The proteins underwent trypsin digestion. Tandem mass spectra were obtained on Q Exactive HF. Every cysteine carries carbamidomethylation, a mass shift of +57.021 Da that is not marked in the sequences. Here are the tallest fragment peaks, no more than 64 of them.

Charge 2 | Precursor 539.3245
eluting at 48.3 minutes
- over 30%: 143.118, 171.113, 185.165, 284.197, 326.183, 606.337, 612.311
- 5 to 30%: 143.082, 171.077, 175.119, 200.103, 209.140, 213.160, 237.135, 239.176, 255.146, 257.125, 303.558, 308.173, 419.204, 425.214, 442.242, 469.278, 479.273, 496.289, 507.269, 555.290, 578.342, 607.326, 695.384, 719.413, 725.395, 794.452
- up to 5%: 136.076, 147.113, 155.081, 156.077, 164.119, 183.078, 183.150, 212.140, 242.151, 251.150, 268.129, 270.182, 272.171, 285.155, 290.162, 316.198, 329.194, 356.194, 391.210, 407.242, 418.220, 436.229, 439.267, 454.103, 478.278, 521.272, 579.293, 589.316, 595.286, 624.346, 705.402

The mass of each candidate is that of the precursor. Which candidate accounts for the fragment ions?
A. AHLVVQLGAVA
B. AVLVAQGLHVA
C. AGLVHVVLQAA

It's B: AVLVAQGLHVA.

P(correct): 0.99
Peak annotations: 143.118 a2, 171.113 b2, 185.165 VL-CO internal, 326.183 y3, 284.197 b3, 237.135 HV internal, 695.384 y7, 308.173 y3-H2O, 209.140 HV-CO internal, 213.160 VL internal, 794.452 y8, 607.326 y6-NH3, 496.289 y5, 200.103 AQ internal, 257.125 AQG internal, 251.150 LH internal, 407.242 GLHV internal, 624.346 y6, 439.267 y4, 356.194 VAQG internal, 436.229 QGLH internal